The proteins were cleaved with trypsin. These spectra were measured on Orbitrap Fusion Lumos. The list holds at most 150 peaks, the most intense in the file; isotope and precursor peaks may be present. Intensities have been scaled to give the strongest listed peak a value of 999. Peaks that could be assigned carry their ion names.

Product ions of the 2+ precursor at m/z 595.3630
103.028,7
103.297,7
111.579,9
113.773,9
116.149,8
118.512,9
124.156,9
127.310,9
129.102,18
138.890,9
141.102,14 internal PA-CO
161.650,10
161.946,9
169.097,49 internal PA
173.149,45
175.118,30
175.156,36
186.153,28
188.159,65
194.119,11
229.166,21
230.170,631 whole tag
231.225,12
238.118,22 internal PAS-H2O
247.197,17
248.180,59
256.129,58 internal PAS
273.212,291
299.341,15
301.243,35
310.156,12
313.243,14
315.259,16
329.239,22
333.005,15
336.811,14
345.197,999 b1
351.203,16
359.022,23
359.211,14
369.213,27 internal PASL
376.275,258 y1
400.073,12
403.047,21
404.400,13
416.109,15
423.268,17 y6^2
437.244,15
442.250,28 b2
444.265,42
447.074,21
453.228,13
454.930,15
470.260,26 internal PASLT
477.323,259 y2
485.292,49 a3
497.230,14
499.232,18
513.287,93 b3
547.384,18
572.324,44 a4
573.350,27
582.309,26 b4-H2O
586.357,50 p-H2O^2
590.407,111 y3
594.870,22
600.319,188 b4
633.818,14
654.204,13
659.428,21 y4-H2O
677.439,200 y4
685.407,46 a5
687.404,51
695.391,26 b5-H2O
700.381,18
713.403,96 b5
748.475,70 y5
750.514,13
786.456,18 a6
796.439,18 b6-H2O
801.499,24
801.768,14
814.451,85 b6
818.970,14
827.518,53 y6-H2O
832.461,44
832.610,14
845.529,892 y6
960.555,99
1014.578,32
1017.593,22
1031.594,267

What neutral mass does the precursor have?
1188.711 Da, calculated as (m/z − 1.00728) × 2.

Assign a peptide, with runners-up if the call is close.
  [+229.1629]-DPASLTK[+229.1629] [secure, 99%]

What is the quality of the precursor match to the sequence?
The mass error is -0.5 ppm, as the calculated m/z is 595.3633.

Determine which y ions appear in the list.
y1, y2, y3, y4, y5 and y6.

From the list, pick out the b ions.
b1, b2, b3, b4, b5 and b6.